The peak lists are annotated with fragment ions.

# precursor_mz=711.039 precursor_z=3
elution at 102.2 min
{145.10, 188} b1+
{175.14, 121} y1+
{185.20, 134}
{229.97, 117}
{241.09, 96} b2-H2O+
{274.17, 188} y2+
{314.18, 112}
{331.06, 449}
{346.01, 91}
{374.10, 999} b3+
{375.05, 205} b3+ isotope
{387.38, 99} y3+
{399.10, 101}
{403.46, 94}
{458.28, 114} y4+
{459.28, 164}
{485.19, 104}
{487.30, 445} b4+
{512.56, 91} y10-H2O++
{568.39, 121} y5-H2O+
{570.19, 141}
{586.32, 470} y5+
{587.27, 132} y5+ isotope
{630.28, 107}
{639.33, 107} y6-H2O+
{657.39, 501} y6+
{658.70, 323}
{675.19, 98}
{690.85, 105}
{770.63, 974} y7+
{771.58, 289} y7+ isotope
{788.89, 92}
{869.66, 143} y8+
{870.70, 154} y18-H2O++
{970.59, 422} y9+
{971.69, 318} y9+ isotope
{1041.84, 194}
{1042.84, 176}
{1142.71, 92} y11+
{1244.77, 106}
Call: [Carbamyl]-TNDIAGDGTTTATVLAQAIVR
Certainty: 0.45
Alternatives: [Carbamyl]-TNDLAGDGTTTATVLAQAIVR (confidence 0.45)

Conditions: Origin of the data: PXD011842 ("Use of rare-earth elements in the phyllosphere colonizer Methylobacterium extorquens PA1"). Derived from Methylorubrum extorquens PA1. Sample details: strain: PA1; material: bacterial cells. Enzymatic digestion was performed using trypsin. The fragmentation method was HCD, and the measurements were made on Orbitrap Fusion. Fragment tolerance: 0.5 m/z.